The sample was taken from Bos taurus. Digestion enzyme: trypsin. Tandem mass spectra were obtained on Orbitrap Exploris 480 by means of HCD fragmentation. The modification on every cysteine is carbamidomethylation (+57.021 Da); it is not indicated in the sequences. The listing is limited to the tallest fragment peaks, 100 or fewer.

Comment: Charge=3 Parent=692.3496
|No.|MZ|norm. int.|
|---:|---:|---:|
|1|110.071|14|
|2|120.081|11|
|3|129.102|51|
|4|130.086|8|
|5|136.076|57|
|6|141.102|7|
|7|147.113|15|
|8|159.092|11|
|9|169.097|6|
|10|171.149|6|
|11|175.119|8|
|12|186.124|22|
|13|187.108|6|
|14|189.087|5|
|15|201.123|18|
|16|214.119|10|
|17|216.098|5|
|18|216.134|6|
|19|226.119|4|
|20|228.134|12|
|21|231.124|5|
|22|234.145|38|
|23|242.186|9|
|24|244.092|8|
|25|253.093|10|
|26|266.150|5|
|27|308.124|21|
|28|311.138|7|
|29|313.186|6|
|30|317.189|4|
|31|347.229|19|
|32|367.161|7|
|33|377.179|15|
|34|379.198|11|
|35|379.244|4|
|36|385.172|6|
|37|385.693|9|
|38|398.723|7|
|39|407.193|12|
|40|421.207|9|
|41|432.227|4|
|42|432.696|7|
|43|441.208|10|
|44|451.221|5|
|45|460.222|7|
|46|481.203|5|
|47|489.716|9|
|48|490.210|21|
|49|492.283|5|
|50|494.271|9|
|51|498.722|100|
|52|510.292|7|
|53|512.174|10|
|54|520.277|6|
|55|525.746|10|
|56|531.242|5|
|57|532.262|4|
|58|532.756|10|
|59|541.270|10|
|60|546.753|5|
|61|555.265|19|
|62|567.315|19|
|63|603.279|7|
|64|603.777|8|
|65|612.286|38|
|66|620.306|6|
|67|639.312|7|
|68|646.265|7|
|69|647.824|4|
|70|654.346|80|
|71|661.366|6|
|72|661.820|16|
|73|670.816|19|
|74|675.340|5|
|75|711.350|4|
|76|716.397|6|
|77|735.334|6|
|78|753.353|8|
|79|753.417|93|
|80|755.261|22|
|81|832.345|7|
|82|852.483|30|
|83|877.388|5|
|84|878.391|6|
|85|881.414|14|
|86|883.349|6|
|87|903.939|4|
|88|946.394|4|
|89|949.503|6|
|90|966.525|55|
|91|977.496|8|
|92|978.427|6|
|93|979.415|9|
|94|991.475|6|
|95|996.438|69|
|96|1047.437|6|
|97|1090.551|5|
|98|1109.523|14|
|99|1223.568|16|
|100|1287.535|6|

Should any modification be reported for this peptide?
The answer is no.

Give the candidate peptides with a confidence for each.
IKHDSGDQDINVVSGYISK
Confidence: secure, 99%

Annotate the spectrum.
110.071 is immonium H, 129.102 is y1-H2O+, 130.086 is y1-NH3+, 136.076 is immonium Y, 147.113 is y1+, 169.097 is internal VS-H2O, 186.124 is internal NV-CO, 187.108 is internal VS, 201.123 is internal IS, 214.119 is internal NV, 216.098 is internal DQ-CO, 216.134 is y2-H2O+, 228.134 is internal IN, 234.145 is y2+, 242.186 is b2+, 244.092 is internal DQ, 253.093 is internal HD, 308.124 is internal SGY, 313.186 is internal NVV, 347.229 is y3+, 377.179 is b7++, 379.244 is b3+, 407.193 is internal VSGY, 421.207 is internal SGYI, 432.696 is b8-NH3++, 441.208 is b8++, 489.716 is b9-H2O++, 490.210 is b9-NH3++, 492.283 is y4-H2O+, 494.271 is b4+, 498.722 is b9++, 510.292 is y4+, 546.753 is b10-NH3++, 555.265 is b10++, 567.315 is y5+, 603.279 is b11-H2O++, 603.777 is b11-NH3++, 612.286 is b11++, 654.346 is y6+, 661.820 is b12++, 711.350 is b13++, 753.353 is b7+, 753.417 is y7+, 852.483 is y8+, 881.414 is b8+, 949.503 is y9-NH3+, 966.525 is y9+, 978.427 is b9-H2O+, 979.415 is b9-NH3+, 996.438 is b9+, 1109.523 is b10+, 1223.568 is b11+

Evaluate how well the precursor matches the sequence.
Compared with the calculated m/z (692.3516), the error amounts to -2.9 ppm.

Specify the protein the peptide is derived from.
5'-nucleotidase (NT5E, Q05927), residues 516 to 534.

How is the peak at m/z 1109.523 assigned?
The peak at m/z 1109.523 is assigned to b10+, which represents the first 10 residues (IKHDSGDQDI), charge 1+.

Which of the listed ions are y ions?
y1, y2, y3, y4, y5, y6, y7, y8 and y9.